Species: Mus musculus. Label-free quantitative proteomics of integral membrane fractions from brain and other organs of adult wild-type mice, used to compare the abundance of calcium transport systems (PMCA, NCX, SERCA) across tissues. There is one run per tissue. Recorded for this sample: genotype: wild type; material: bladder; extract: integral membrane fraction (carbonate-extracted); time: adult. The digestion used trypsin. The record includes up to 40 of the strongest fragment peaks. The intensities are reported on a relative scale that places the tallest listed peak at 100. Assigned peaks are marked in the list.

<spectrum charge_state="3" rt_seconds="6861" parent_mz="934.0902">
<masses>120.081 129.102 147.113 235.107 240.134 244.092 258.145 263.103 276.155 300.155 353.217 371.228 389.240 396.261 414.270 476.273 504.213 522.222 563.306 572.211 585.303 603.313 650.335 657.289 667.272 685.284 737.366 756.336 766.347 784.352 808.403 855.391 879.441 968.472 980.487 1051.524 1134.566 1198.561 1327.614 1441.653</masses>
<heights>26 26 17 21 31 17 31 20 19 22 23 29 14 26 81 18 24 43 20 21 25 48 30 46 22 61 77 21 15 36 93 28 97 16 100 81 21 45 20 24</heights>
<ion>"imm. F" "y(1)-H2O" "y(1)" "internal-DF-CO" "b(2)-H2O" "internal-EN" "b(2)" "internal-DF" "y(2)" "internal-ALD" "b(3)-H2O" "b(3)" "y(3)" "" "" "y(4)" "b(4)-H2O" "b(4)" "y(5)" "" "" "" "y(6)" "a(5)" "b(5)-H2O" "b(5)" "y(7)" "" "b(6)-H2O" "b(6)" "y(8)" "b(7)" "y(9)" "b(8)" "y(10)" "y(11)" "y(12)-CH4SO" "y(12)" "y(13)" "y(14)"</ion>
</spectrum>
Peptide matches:
1) EKLC[Trioxidation]YVALDFENEM[Oxidation]ATAASSSSLEK (very likely)
Chemical formula: C117H186N28O47S2 | Theoretical neutral mass: 2799.2467 Da | Bond coverage: 21 of 24 | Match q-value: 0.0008 | Measured neutral mass: 2799.249 Da | Residues the ladder does not order: E1-K2, D9-E11